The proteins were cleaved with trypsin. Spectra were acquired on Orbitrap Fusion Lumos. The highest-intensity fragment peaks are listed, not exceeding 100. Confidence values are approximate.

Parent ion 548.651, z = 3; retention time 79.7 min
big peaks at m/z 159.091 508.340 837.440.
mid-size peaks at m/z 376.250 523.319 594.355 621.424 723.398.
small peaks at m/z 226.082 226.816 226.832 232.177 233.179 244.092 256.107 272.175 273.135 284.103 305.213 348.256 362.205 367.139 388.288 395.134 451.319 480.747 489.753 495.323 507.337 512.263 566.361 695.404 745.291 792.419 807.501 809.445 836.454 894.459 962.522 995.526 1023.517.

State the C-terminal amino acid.
The residue is lysine (K).

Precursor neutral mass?
It comes to 1642.931 Da, via (m/z − 1.00728) × 3.

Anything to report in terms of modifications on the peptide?
Yes, this peptide carries a TMTpro tag on the N-terminus and a TMTpro tag on K9.

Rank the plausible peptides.
(+304.21)-AFAENWLGK(+304.21) - confident, 99%

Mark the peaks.
451.32 = y1 | 508.34 = y2 | 621.42 = y3 | 807.50 = y4 | 376.25 = b1 | 523.32 = b2 | 594.36 = b3 | 723.40 = b4 | 837.44 = b5 | 1023.52 = b6 | 348.26 = a1 | 495.32 = a2 | 566.36 = a3 | 695.40 = a4 | 809.45 = a5 | 995.53 = a6 | 226.08 = int(EN-H2O) | 244.09 = int(EN) | 159.09 = immonium W | 305.21 = tag ion

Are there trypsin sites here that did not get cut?
No site was missed.